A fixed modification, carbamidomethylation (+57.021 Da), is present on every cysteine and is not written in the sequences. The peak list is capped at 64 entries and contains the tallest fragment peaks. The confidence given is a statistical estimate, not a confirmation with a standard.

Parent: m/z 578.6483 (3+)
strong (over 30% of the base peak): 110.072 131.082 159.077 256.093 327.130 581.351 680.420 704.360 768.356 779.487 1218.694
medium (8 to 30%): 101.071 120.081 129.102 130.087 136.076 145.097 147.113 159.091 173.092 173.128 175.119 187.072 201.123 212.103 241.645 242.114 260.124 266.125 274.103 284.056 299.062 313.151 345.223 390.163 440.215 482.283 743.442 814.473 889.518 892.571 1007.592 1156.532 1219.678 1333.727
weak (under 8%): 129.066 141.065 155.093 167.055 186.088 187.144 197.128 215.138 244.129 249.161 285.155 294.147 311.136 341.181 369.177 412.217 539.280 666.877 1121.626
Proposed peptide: SATAANPNDIVVVHGLR (confident)
Modified residues: none | Calculated monoisotopic mass: 1732.9220 Da | Precursor mass error: +0.6 ppm | Bonds covered: 12 of 16 | Source protein: 3-ketoacyl-CoA thiolase, peroxisomal (acaa1, Q6GQN6) | Residues: 23-39 | Specificity: one end was not made by the enzyme | Order not shown by the fragments: S1-A2, P7-N8, G15-L16
Assignments: y11 1218.694; y6 680.420; y7 779.487; b2 159.077; a2 131.082; y5 581.351; int. PND 327.130; immonium H 110.072; int. AT 173.092; b3-H2O 242.114; y4 482.283; b4-H2O 313.151; b3 260.124; y9 1007.592; y3 345.223; y8 892.571; int. AT-CO 145.097; y1 175.119; int. NP 212.103; int. PNDI 440.215; y4^2 241.645; int. AN 186.088; y12^2 666.877; int. ATA 244.129; b2-H2O 141.065; int. PNDIV 539.280

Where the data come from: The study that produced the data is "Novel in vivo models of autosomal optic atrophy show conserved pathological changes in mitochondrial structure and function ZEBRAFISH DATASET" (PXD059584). The sample is from Danio rerio. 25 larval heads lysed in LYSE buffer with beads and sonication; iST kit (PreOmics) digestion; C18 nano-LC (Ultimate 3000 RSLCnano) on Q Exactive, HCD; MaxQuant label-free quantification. Sample details: material: larval heads. The proteins underwent trypsin digestion. Spectra from Q Exactive. Fragments with a clear isotope pattern were recalculated as singly charged ions.